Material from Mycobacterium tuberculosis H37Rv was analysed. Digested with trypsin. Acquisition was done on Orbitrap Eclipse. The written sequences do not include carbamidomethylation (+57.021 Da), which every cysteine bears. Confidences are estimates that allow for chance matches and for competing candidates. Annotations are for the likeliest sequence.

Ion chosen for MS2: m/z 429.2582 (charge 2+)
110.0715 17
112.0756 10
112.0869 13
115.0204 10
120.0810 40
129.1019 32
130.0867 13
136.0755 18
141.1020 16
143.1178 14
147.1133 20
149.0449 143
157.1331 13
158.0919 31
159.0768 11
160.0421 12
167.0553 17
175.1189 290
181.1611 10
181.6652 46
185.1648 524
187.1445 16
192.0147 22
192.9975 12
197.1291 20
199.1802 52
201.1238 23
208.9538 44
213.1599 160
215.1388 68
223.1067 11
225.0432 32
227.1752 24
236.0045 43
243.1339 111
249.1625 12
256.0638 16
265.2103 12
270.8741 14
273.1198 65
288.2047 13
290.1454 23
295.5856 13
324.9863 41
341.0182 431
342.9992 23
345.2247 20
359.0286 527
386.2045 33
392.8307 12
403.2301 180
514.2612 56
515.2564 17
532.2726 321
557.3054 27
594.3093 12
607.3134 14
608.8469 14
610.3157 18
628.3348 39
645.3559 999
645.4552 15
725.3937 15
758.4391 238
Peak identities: imm R-NH3 at 112.0869 | y1-NH3 at 158.0919 | y1 at 175.1189 | a2 at 185.1648 | internal LL-CO at 199.1802 | b2 at 213.1599 | internal LE-CO at 215.1388 | internal LL at 227.1752 | internal LE at 243.1339 | y2-NH3 at 273.1198 | y2 at 290.1454 | y3-NH3 at 386.2045 | y3 at 403.2301 | y4-H2O at 514.2612 | y4 at 532.2726 | y5-NH3 at 628.3348 | y5 at 645.3559 | y6 at 758.4391
Leading candidate: VLLEIDR
P(correct): 99%
PTMs: none; Molecular formula: C38H68N10O12; Calculated mass: 856.5018 Da; Residues the ladder does not order: none